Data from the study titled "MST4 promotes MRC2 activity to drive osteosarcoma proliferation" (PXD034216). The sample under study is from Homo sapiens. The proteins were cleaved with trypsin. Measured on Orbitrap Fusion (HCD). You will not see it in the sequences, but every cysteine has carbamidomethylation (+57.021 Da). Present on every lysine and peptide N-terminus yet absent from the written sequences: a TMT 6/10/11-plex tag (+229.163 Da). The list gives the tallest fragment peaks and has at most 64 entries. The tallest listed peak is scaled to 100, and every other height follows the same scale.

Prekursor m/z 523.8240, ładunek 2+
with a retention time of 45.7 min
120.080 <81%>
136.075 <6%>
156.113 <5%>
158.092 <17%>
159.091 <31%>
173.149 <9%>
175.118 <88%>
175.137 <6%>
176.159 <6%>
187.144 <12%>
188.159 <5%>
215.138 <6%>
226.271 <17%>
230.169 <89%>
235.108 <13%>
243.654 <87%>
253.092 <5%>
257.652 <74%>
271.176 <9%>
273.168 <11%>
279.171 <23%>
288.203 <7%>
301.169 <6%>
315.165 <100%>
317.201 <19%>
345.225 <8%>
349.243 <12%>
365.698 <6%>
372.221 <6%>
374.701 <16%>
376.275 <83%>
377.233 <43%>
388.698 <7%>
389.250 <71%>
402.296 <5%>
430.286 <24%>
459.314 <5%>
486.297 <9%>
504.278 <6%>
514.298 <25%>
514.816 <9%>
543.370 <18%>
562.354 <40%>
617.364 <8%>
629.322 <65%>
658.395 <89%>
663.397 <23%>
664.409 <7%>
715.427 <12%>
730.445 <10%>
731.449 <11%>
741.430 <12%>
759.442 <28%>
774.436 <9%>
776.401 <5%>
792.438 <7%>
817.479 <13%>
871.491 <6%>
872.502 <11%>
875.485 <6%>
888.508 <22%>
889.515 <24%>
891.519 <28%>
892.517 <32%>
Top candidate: SLLDTLR (prob. 99%)
Modifications: only the fixed ones
Elemental formula: C43[13C]4H84N11[15N]O14
Calculated monoisotopic mass: 1045.6334 Da
Precursor error: -0.0 ppm
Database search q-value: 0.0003
Protein's organism: Homo sapiens
Observed mass: 1045.633 Da
Residues whose order the peaks leave open: none
What each peak is: 158.09 (y1-NH3); 175.12 (y1); 230.17 (cleaved tag); 271.18 (y2-NH3); 288.20 (y2); 317.20 (b1); 372.22 (y3-NH3); 389.25 (y3); 402.30 (a2); 430.29 (b2); 504.28 (y4); 514.82 (p-H2O^2); 543.37 (b3); 617.36 (y5); 658.40 (b4); 730.45 (y6); 731.45 (a5); 741.43 (b5-H2O); 759.44 (b5)